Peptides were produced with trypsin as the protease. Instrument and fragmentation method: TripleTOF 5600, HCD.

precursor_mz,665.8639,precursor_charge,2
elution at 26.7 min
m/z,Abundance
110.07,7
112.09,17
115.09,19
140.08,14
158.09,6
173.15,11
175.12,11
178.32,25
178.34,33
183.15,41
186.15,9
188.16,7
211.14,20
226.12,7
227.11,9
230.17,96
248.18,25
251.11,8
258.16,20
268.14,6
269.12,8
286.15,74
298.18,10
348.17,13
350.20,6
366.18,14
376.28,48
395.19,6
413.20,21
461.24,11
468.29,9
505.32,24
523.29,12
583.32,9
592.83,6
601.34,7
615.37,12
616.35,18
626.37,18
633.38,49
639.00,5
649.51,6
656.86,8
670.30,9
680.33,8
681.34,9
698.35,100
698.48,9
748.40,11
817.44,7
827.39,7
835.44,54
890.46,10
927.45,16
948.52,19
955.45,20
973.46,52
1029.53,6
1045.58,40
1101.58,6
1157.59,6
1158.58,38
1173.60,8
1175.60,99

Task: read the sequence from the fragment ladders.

The 2+ precursor at m/z 665.8639 corresponds to a neutral mass of 1329.713 Da.

y series, C-terminal residue first, counted from water plus a proton (19.018):
y1 376.28: +357.26 = K(+229.16)
y2 505.32: +129.04 = E
y3 633.38: +128.06 = Q
y4 748.40: +115.02 = D
y5 835.44: +87.04 = S
y6 948.52: +113.08 = L/I
y7 1045.58: +97.06 = P
How far from the last y ion to MH+? 285.14 = tentatively E + R, or V + W, order unknown

b ladder, read from the N-terminal end, beginning with a proton (1.007):
b2 286.15: +285.14 = tentatively E + R, or V + W, order unknown
b? 583.32: +297.17 = residues left unassigned
b? 698.35: +115.03 = D
b? 955.45: +257.10 = tentatively A + W, or C(+57.02) + P, or E + Q, order unknown
Step from the last b ion to MH+ less water: 357.26 = K(+229.16)

Partial sequence: [285.14]PLSDQEK[TMT6plex]. Any L could be I.

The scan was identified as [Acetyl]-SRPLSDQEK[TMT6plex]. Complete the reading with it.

[Acetyl]-SR accounts for the 285.14 gap (calc. 285.144).
Its calculated mass is 1329.709 Da, and the precursor gives 1329.713.

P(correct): 99%
Peak annotations: y1 (376.28); y2 (505.32); y3 (633.38); y4 (748.40); y5 (835.44); y6 (948.52); y7 (1045.58); y7^2 (523.29); y8^2 (601.34); b2 (286.15); b5 (583.32); b6 (698.35); b8 (955.45); y3-H2O (615.37); y3-NH3 (616.35); y8-NH3^2 (592.83); b2-H2O (268.14); b2-NH3 (269.12); b3-NH3 (366.18); a2 (258.16); parent-H2O^2 (656.86); PL-CO internal (183.15); PL internal (211.14); PLS internal (298.18); PLSD internal (413.20); immonium R-NH3 (112.09); tag ion (230.17)